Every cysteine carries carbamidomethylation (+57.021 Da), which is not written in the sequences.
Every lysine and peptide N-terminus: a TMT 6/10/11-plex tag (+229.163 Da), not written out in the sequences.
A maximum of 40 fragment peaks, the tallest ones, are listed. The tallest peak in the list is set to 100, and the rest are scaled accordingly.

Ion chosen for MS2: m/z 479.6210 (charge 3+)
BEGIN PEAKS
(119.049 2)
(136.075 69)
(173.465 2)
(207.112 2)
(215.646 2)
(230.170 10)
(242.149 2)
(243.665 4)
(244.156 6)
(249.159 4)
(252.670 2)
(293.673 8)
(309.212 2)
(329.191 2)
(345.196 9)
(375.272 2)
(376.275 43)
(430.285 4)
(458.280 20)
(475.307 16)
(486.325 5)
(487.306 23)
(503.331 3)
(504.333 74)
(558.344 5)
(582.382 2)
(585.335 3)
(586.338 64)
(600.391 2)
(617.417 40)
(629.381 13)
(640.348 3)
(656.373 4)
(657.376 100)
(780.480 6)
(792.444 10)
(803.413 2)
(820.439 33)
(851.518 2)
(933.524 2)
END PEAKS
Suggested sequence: DIQAYLQK, 99%
Formula: C60[13C]8H111N13[15N]2O18 | Calculated mass: 1435.8441 Da | Bond coverage: 7 of 7 | Species: Chaetomium thermophilum | Observed mass: 1435.841 Da
Ions assigned:
- 136.075: immonium Y
- 230.170: whole tag
- 242.149: internal-IQ
- 244.156: y2-NH3++
- 252.670: y2++
- 309.212: y3++
- 345.196: b1+
- 376.275: y1+
- 430.285: a2+
- 458.280: b2+
- 486.325: y2-H2O+
- 487.306: y2-NH3+
- 504.333: y2+
- 558.344: a3+
- 586.338: b3+
- 600.391: y3-NH3+
- 617.417: y3+
- 629.381: a4+
- 640.348: b4-NH3+
- 657.376: b4+
- 780.480: y4+
- 792.444: a5+
- 803.413: b5-NH3+
- 820.439: b5+
- 851.518: y5+
- 933.524: b6+

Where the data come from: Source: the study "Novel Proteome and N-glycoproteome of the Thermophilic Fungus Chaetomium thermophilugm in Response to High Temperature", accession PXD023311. Derived from Thermochaetoides thermophila. Conditions of this sample: strain: CGMCC 3.17990; material: mycelium; medium: CCM medium; time: 3 days growth; temperature: 30, 50 and 55 °C mixed in one TMT set; fraction: 14. enzyme=trypsin. MS/MS on Q Exactive Plus, fragmentation by HCD.